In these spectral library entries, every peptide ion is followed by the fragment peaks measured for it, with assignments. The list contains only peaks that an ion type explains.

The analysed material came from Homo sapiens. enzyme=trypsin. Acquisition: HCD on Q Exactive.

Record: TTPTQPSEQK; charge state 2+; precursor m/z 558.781
101.0711 19 immonium Q
129.1022 61 y1-H2O
130.0860 68 y1-NH3
147.1127 79 y1
175.1055 59 a2
185.0912 8 b2-H2O
203.1026 52 b2
258.1443 54 y2-NH3
275.1707 12 y2
300.1544 11 b3
309.1548 34 PTQ-H2O internal
327.1664 26 PTQ internal
457.7323 79 y8++
508.2511 7 y9++
588.2982 100 y5
698.3488 6 y6-H2O
699.3313 24 y6-NH3
716.3585 9 y6
817.4080 30 y7
914.4576 54 y8
Conf.: very high

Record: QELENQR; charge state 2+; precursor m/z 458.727
101.0713 22 a1
102.0553 17 immonium E
112.0870 10 immonium R-NH3
158.0920 9 y1-NH3
175.1189 53 y1
215.1385 9 EL-CO internal
230.1126 14 a2
240.0975 35 b2-H2O
241.0803 17 b2-NH3
243.1319 11 EL internal
258.1075 10 b2
286.1497 8 y2-NH3
303.1774 22 y2
353.1803 6 b3-H2O
400.1891 10 y3-NH3
417.2200 45 y3
449.7224 100 parent-H2O++
528.2491 11 y4-H2O
529.2386 9 y4-NH3
546.2623 49 y4
642.3221 6 y5-NH3
659.3500 57 y5
788.3901 8 y6
Conf.: very high